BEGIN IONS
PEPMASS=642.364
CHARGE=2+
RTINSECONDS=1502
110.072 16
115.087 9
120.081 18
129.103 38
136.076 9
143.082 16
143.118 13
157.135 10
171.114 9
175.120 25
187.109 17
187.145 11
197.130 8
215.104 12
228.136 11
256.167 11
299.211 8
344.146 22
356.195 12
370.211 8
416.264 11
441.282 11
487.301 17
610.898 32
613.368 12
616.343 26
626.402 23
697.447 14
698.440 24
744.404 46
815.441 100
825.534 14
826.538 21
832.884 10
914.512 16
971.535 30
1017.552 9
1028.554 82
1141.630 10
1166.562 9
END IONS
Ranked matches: {"AALGGVAQEAGALR": "confident"}
Calculated monoisotopic mass: 1282.6993 Da | Matched intensity: 56% | Backbone bonds with an ion: 10 of 13 | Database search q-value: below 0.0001 | Source protein: Radical SAM protein (C3Y92_07695, A0A4P6HJ54) | Protein positions: 240-253
Fragment ions: y8 at 815.441 | y11 at 1028.554 | y7 at 744.404 | y10 at 971.535 | y6 at 616.343 | y1 at 175.120 | y5 at 487.301 | y9 at 914.512 | b2 at 143.082 | LG-CO internal at 143.118 | GVAQ internal at 356.195 | LGG internal at 228.136 | y4 at 416.264 | b3 at 256.167 | y12 at 1141.630 | LG internal at 171.114 | a2 at 115.087 | b5 at 370.211

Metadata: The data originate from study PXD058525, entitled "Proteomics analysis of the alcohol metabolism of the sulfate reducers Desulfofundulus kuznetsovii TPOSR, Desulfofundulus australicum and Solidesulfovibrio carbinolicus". The sample was digested using trypsin. Instrument used: Orbitrap Exploris 480. Fragmentation used: HCD.